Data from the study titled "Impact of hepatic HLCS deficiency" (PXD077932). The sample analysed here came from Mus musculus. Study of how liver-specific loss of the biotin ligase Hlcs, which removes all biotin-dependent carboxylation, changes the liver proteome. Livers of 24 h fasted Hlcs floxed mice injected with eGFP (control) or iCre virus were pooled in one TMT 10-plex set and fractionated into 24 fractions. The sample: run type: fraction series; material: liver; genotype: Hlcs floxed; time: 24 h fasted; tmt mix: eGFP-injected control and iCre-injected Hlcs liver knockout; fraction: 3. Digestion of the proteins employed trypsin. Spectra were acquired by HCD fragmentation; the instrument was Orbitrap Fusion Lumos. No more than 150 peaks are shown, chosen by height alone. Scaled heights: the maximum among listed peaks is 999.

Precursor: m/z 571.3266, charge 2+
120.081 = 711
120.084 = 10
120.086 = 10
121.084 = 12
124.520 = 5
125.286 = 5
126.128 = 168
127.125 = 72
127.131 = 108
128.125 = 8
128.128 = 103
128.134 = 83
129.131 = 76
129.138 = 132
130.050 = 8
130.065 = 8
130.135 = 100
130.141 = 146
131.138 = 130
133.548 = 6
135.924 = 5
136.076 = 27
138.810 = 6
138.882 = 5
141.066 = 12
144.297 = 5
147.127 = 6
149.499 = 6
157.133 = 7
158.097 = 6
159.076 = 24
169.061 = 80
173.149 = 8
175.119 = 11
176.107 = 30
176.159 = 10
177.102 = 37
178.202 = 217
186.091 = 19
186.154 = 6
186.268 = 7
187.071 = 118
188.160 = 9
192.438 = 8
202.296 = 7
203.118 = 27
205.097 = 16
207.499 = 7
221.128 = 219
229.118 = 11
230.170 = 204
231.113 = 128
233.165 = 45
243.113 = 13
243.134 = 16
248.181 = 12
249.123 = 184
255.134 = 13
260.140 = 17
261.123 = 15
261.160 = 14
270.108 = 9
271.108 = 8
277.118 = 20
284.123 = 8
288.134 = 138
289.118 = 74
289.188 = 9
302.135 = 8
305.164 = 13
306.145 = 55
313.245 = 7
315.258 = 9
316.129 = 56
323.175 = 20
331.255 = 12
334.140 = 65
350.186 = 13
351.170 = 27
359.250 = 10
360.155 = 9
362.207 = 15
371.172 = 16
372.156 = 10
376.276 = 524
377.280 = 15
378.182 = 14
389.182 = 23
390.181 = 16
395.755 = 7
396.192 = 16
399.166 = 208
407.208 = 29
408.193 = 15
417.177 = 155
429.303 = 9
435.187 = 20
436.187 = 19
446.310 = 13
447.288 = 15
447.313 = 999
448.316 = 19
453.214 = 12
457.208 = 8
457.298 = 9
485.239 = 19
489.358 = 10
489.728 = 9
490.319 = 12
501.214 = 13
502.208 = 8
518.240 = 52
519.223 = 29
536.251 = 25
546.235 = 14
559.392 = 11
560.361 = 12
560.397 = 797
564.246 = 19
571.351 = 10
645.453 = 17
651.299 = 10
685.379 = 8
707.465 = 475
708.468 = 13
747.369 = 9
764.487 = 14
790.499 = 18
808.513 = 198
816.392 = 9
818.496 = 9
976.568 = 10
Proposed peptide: EGFTFLAK[TMT6plex], 99%
Modified residues: a TMT 6/10/11-plex tag on K8; Molecular formula: C52[13C]4H85N10[15N]O14; Calculated monoisotopic mass: 1140.6382 Da; Precursor error: +0.4 ppm; Bond coverage: 6 of 7; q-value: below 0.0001; Residues whose order the peaks leave open: E1-G2
What each peak is:
y1	376.276
y2	447.313
y3	560.397
y4	707.465
y5	808.513
b2	187.071
b3	334.140
b4	435.187
y1-NH3	359.250
y2-H2O	429.303
y5-H2O	790.499
y5-H2O^2+	395.755
b2-H2O	169.061
b3-H2O	316.129
b4-H2O	417.177
b5-H2O	564.246
a2	159.076
a3	306.145
GF-CO internal	177.102
GF internal	205.097
FT-CO internal	221.128
FT-H2O internal	231.113
FL-CO internal	233.165
FT internal	249.123
FL internal	261.160
TFL internal	362.207
FTF-H2O internal	378.182
FTF internal	396.192
GFTF internal	453.214
immonium F	120.081
cleaved tag	230.170
reporter ion	126.128
reporter ion	127.125
reporter ion	127.131
reporter ion	128.125
reporter ion	128.128
reporter ion	128.134
reporter ion	129.131
reporter ion	129.138
reporter ion	130.135
reporter ion	130.141
reporter ion	131.138
immonium F isotope	121.084
y1 isotope	377.280
y2 isotope	448.316
y4 isotope	708.468